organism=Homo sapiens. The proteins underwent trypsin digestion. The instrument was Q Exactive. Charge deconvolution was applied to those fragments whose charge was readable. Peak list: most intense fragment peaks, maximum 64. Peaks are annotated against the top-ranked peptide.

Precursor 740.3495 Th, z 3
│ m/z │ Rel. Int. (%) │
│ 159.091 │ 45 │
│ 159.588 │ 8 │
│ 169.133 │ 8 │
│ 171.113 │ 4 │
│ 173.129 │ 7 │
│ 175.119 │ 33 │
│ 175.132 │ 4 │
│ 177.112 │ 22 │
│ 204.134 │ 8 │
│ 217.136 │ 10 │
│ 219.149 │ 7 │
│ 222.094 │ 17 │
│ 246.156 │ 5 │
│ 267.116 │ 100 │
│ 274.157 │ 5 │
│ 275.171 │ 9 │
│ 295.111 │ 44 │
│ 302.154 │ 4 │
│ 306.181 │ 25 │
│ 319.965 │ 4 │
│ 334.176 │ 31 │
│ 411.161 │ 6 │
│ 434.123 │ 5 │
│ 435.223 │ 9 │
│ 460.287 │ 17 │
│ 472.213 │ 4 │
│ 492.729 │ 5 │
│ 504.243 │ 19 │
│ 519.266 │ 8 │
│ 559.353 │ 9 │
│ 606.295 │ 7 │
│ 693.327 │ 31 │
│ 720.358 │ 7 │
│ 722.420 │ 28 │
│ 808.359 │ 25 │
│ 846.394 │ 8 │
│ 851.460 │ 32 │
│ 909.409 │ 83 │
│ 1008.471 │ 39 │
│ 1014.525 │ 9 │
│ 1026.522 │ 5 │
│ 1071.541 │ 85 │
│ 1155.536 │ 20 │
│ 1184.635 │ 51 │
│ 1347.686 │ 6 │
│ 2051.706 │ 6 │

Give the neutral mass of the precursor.
Mass (neutral) 2218.027 Da, computed as (m/z − 1.00728) × 3.

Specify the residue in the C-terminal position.
Arginine, written R.

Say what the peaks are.
- Imm-W, 159.091
- b(1), 171.113
- y(1), 175.119
- y(2), 246.156
- a(2), 306.181
- b(2), 334.176
- b(3), 435.223
- b(4)-H2O, 504.243
- y(4), 519.266
- y(5), 606.295
- y(6), 693.327
- b(6), 720.358
- y(7), 808.359
- y(8), 909.409
- y(9), 1008.471
- y(10), 1155.536

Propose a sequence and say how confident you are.
[Carbamidomethyl]-IYTSPTWSAFVTDSSWSAR
Confidence in the match: 0.85
Other candidates: anything else - 0.15

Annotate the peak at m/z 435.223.
The peak at m/z 435.223 is assigned to b(3), which represents the first 3 residues (IYT), charge 1+.

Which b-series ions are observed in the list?
b1, b2, b3 and b6.

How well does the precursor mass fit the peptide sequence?
The computed m/z is 740.3516; the error is therefore -2.9 ppm.

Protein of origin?
Galectin-3-binding protein (LGALS3BP, Q08380), residues 408 to 426.